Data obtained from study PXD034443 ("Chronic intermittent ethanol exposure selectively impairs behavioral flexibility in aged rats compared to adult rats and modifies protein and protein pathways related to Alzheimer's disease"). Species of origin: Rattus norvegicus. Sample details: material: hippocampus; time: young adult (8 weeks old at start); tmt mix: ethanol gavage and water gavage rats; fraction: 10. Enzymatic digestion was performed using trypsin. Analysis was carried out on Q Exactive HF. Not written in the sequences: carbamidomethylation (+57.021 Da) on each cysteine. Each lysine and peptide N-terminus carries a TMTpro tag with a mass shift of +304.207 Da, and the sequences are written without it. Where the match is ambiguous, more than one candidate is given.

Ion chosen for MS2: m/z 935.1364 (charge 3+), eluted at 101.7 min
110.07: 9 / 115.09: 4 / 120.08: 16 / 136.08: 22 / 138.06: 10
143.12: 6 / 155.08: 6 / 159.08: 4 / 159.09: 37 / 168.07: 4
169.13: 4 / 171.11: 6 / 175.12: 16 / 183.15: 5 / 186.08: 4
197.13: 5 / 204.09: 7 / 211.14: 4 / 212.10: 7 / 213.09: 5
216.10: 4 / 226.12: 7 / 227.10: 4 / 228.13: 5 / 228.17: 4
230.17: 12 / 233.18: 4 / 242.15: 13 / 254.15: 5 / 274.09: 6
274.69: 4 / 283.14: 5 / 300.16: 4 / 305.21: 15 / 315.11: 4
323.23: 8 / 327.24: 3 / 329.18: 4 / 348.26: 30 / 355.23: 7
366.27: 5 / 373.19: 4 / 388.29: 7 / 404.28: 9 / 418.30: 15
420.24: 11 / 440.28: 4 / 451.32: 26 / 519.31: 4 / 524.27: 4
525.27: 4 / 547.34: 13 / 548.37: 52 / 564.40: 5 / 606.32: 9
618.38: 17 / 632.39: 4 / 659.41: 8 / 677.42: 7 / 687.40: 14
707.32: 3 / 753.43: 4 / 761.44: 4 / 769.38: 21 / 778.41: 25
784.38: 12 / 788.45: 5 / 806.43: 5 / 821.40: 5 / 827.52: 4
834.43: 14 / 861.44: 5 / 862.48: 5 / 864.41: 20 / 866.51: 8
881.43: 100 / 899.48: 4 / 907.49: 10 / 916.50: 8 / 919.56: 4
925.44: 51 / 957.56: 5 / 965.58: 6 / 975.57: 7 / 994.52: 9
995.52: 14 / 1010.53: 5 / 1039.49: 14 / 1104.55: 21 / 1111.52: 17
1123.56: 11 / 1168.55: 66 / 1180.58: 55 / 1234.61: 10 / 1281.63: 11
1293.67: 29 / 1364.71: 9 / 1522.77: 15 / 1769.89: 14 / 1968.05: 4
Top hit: IEACM(+15.99)WGIGTAIGELPPYFMAR [99%]
PTMs: oxidation on M5
Theoretical neutral mass: 2802.3868 Da
Share of listed intensity explained: 56%
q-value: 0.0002
Peak annotations: 120.08 imm. F, 136.08 imm. Y, 143.12 internal GI-CO, 159.08 internal GT, 159.09 imm. W, 171.11 internal GI, 175.12 y1, 183.15 internal LP-CO, 211.14 internal LP, 228.13 internal GIG, 242.15 internal AIG, 300.16 internal IGE, 305.21 tag ion, 329.18 internal GIGT, 418.30 b1, 524.27 y4, 547.34 b2, 618.38 b3, 707.32 internal PPYFMA, 778.41 b4, 784.38 y6, 861.44 b5-CH4SO, 864.41 y7-NH3, 881.43 y7, 925.44 b5, 994.52 y8, 1104.55 b7-CH4SO, 1111.52 b6, 1123.56 y9, 1168.55 b7, 1180.58 y10, 1281.63 b8, 1293.67 y11, 1364.71 y12, 1522.77 y14